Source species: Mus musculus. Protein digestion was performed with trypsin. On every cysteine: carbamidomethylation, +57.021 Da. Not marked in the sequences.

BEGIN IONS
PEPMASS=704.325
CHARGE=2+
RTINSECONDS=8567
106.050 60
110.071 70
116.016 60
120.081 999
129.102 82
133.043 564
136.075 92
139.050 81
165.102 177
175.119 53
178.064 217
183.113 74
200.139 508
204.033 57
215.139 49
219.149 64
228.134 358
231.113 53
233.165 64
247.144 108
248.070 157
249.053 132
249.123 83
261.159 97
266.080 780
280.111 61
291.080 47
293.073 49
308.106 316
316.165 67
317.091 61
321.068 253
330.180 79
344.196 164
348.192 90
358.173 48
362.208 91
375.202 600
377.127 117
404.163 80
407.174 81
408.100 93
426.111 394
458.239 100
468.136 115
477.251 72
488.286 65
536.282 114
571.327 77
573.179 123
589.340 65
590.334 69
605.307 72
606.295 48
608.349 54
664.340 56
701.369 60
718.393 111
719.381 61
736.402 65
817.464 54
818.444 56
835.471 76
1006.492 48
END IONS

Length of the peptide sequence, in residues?
A total of 11 residues.

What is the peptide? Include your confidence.
NLFLTFVFCCS, probability 99%

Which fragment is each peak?
106.050 is y(1) | 120.081 is F immonium | 133.043 is C(cam) immonium | 200.139 is a(2) | 215.139 is internal-LT | 219.149 is internal-FV-CO | 228.134 is b(2) | 231.113 is internal-TF-H2O | 233.165 is internal-LF-CO | 247.144 is internal-FV | 248.070 is y(2)-H2O | 249.123 is internal-TF | 261.159 is internal-LF | 266.080 is y(2) | 280.111 is internal-FC-CO | 293.073 is internal-CC-CO | 308.106 is internal-FC | 321.068 is internal-CC | 330.180 is internal-TFV-H2O | 344.196 is internal-FLT-H2O | 348.192 is internal-TFV | 358.173 is b(3)-NH3 | 362.208 is internal-FLT | 375.202 is b(3) | 407.174 is internal-VFC | 408.100 is y(3)-H2O | 426.111 is y(3) | 468.136 is internal-FCC | 488.286 is b(4) | 571.327 is b(5)-H2O | 573.179 is y(4) | 589.340 is b(5) | 718.393 is b(6)-H2O | 719.381 is b(6)-NH3 | 736.402 is b(6) | 817.464 is b(7)-H2O | 818.444 is b(7)-NH3 | 835.471 is b(7)

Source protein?
Alpha-defensin 5 (Defa5, P28312), residues 83 to 93 (not unique: other genes encoding it, 4).

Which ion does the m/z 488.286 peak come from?
m/z 488.286: b(4), the first 4 residues (NLFL), charge 1+.

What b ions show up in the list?
b2, b3, b4, b5, b6 and b7.

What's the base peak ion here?
At m/z 120.081: F immonium, corresponding to the immonium ion of phenylalanine.